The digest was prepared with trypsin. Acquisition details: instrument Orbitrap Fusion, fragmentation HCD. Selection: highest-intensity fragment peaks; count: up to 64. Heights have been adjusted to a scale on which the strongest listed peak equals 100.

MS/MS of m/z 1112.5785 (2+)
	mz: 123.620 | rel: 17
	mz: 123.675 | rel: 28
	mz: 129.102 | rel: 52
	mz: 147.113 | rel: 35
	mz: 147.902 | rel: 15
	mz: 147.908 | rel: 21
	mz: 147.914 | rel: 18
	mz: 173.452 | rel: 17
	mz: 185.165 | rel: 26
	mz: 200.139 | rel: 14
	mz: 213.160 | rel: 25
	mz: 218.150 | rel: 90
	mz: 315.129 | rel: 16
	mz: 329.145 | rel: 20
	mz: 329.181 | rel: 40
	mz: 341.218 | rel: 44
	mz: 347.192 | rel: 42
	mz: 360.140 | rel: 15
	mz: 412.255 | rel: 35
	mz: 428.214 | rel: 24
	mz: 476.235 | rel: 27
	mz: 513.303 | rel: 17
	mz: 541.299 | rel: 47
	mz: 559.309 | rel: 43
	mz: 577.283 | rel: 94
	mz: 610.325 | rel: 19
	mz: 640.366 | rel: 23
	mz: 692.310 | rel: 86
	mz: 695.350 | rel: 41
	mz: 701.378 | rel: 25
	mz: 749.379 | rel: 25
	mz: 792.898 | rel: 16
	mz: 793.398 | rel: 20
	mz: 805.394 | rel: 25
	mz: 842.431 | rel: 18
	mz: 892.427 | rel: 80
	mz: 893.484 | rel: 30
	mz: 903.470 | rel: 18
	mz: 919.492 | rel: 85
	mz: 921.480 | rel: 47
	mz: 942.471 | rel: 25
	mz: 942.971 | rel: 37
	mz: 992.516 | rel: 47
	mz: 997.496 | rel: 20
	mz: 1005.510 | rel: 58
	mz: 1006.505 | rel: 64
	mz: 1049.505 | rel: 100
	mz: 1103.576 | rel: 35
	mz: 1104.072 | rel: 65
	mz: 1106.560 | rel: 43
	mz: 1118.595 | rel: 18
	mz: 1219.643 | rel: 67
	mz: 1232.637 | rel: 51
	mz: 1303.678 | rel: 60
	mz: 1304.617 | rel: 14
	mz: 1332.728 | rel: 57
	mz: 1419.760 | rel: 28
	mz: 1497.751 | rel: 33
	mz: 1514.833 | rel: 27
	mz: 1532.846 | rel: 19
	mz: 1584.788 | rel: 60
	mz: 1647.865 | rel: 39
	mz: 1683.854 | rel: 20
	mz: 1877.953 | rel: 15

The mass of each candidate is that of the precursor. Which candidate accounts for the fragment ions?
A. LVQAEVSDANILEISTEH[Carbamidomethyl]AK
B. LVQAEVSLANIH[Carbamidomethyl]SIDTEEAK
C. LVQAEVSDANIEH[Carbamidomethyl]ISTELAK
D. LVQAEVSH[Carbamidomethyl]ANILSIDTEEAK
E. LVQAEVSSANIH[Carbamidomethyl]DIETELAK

Pick D, LVQAEVSH[Carbamidomethyl]ANILSIDTEEAK. Compare the matched b and y ions: 15 for A, 26 for B, 15 for C, 35 for D and 15 for E.

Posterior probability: 90%
Peak assignments: 147.11 = y1; 218.15 = y2; 347.19 = y3; 476.24 = y4; 577.28 = y5; 692.31 = y6; 805.39 = y7; 892.43 = y8; 1005.51 = y9; 1118.60 = y10; 1232.64 = y11; 1303.68 = y12; 1497.75 = y13; 749.38 = y13²⁺; 1584.79 = y14; 792.90 = y14²⁺; 1683.85 = y15; 842.43 = y15²⁺; 942.47 = y17²⁺; 1006.51 = y18²⁺; 213.16 = b2; 341.22 = b3; 412.26 = b4; 541.30 = b5; 640.37 = b6; 921.48 = b8; 992.52 = b9; 1106.56 = b10; 1219.64 = b11; 610.33 = b11²⁺; 1332.73 = b12; 1419.76 = b13; 1532.85 = b14; 1647.87 = b15; 1877.95 = b17; 129.10 = y1-H2O; 200.14 = y2-H2O; 329.18 = y3-H2O; 997.50 = y18-H2O²⁺; 903.47 = b8-H2O; 701.38 = b13-H2O²⁺; 1514.83 = b14-H2O; 185.17 = a2; 513.30 = a5; 893.48 = a8; 1103.58 = precursor-H2O²⁺; 1104.07 = precursor-NH3²⁺; 329.15 = internal-QAE; 360.14 = internal-TEE; 428.21 = internal-VQAE; 793.40 = y14²⁺ M+1; 942.97 = y17²⁺ M+1